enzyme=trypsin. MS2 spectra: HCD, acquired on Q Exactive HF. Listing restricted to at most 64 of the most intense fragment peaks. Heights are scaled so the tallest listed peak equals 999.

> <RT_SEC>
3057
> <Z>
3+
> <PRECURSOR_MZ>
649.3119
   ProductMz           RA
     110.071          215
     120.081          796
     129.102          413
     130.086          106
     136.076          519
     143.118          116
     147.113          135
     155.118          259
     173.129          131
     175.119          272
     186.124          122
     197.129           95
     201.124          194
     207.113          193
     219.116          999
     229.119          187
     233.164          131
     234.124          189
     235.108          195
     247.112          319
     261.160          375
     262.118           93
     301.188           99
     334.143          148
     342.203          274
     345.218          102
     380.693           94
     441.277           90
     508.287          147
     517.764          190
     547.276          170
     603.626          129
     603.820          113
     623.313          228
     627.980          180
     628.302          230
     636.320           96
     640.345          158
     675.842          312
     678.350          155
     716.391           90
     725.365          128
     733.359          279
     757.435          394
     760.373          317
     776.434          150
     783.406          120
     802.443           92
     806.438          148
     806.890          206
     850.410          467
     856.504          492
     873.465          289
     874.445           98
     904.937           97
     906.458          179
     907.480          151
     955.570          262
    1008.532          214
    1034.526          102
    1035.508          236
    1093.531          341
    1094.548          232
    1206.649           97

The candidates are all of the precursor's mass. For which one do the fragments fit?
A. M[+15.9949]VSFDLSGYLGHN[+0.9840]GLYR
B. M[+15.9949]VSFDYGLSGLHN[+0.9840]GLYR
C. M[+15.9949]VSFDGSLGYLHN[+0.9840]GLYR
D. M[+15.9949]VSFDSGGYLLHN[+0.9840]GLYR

The answer is C, M[+15.9949]VSFDGSLGYLHN[+0.9840]GLYR. Match counts for b and y ions: 13 for A, 12 for B, 16 for C and 14 for D.

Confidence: near certain
Peak identities: [(110.071, "immonium H"), (120.081, "immonium F"), (136.076, "immonium Y"), (173.129, "internal SL-CO"), (175.119, "y1"), (201.124, "internal SL"), (207.113, "internal SF-CO"), (219.116, "a2"), (235.108, "internal SF"), (247.112, "b2"), (334.143, "b3"), (380.693, "y6++"), (508.287, "y4"), (547.276, "y9++"), (603.820, "y10++"), (623.313, "y5"), (627.980, "parent-CH4SO+++"), (675.842, "y12++"), (733.359, "y13++"), (760.373, "y6"), (806.890, "y14++"), (850.410, "y15++"), (873.465, "y7"), (1093.531, "y9"), (1206.649, "y10")]